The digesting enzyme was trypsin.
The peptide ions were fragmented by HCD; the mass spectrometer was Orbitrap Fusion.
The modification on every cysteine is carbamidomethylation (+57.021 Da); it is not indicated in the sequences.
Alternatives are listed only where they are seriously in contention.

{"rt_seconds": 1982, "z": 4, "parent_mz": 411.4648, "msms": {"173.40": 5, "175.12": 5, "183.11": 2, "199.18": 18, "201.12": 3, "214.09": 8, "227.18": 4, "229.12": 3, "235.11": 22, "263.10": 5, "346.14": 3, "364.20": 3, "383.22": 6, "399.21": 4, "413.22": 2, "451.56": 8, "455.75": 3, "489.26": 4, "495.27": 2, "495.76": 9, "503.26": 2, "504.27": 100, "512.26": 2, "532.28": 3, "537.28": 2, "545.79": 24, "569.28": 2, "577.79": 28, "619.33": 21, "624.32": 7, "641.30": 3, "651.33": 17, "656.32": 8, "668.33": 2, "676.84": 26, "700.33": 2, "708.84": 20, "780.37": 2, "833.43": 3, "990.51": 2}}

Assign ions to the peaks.
y1 +R at 175.12, y3 +HA at 383.22, y4 +E at 512.26, y5 +E at 641.30, y6²⁺ +R at 399.21, y7²⁺ +I at 455.75, y8²⁺ +P at 504.27, y9²⁺ +M[Oxidation] at 577.79, y10²⁺ +F at 651.33, y11²⁺ +D at 708.84, b2 +LL at 227.18, y6-NH3 at 780.37, y8-NH3 at 990.51, y8-H2O²⁺ at 495.27, y8-NH3²⁺ at 495.76, y9-CH4SO²⁺ at 545.79, y9-NH3²⁺ at 569.28, y10-CH4SO²⁺ at 619.33, y11-CH4SO²⁺ at 676.84, y11-NH3²⁺ at 700.33, a2 at 199.18, LD-CO internal at 201.12, LD internal at 229.12, DF-CO internal at 235.11, DF internal at 263.10

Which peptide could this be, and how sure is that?
#1 LLDFM[Oxidation]PIREEHAR (confidence 0.99)

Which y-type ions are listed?
y1, y3, y4, y5, y6, y7, y8, y9, y10 and y11.

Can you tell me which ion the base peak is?
It is y8²⁺ at m/z 504.27: the last 8 residues (PIREEHAR), charge 2+.